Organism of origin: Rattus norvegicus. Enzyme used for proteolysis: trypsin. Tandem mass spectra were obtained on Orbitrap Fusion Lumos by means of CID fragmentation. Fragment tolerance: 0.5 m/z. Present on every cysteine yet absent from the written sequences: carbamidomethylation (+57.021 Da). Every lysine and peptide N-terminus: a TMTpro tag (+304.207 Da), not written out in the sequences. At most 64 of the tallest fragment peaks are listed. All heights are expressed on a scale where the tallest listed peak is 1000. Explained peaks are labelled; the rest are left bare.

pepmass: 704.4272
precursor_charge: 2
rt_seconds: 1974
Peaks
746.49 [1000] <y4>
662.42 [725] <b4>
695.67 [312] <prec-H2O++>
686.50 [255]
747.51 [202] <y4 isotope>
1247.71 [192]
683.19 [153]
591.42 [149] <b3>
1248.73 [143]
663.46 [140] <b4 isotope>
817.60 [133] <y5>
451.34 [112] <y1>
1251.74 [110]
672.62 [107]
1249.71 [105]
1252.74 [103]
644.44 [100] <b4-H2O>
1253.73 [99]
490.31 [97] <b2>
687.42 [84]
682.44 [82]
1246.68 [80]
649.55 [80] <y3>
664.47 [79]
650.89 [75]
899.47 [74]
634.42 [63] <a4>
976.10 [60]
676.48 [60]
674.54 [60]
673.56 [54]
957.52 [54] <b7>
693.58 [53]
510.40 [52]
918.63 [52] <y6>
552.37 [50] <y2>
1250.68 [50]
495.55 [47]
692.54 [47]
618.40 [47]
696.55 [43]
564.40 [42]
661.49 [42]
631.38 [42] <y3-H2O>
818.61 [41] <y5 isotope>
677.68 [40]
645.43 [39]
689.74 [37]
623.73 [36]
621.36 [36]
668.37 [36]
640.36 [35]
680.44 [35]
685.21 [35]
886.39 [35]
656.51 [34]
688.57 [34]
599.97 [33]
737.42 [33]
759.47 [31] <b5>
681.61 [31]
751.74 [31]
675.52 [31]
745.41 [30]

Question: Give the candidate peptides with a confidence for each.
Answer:
  GQTAPPTK (99%)

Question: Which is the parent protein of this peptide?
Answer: Rho GTPase activating protein 8 (Arhgap8, A0ABK0LK11), residues 187 to 194.

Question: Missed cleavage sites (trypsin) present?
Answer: Count: 0.

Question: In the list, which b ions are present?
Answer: b2, b3, b4, b5 and b7.

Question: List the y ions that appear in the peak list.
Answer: y1, y2, y3, y4, y5 and y6.